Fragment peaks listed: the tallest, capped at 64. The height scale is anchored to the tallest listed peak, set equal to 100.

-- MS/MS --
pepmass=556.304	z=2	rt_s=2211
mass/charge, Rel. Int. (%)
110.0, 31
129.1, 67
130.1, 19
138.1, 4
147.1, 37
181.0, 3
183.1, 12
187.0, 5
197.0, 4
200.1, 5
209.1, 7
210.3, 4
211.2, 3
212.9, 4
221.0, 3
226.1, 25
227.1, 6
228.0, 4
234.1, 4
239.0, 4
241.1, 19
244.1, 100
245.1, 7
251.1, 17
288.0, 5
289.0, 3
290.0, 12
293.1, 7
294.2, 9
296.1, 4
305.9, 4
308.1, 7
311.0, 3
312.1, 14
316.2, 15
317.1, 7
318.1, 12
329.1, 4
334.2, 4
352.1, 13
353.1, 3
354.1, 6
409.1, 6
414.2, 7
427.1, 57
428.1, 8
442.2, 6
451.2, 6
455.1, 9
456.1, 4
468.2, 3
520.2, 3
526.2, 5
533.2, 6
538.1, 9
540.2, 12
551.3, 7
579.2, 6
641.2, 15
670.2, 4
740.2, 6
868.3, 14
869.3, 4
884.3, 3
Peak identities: 110.0 H immonium | 129.1 y1-H2O+ | 147.1 y1+ | 200.1 a2+ | 226.1 y2-H2O+ | 244.1 y2+ | 311.0 b3-H2O+ | 312.1 b3-NH3+ | 329.1 b3+ | 414.2 a4+ | 442.2 b4+ | 533.2 y5+ | 579.2 b5+ | 670.2 y6+ | 868.3 b8+ | 869.3 b8+ iso1 | 884.3 y8+
Possible sequences:
  KVTLHCADPK, probability 0.98
Matched intensity: 46% | Bond coverage: 6 of 9 | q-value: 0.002 | Protein: Uncharacterized protein ORF123 (ORF123, F1D1E6) | Stretches of unproven order: K1-V2, C6-D8

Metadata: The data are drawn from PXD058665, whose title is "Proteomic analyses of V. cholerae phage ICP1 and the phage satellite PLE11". Organisms in this study: Vibrio cholerae O1 biovar El Tor str. N16961 and Vibrio phage ICP1_2006_E. Virions purified by micellar extraction, centrifugation and gel filtration; pooled fractions run on SDS-PAGE, lanes cut and trypsin digested in gel; nanoLC C18 140-min gradient, Orbitrap Fusion Lumos data-dependent top-20 MS/MS; PEAKS search. The sample: strain: ICP1_2006_Dha_E deltaCRISPR deltacas2-3; material: purified ICP1 virions; genotype: PLE-negative host; treatment: infection with ICP1_2006_Dha_E deltaCRISPR deltacas2-3 at MOI 2.5. Protease used: trypsin. Fragmentation was carried out by HCD, with Orbitrap Fusion Lumos as the instrument. MS2 resolution: low (0.5 m/z tolerance).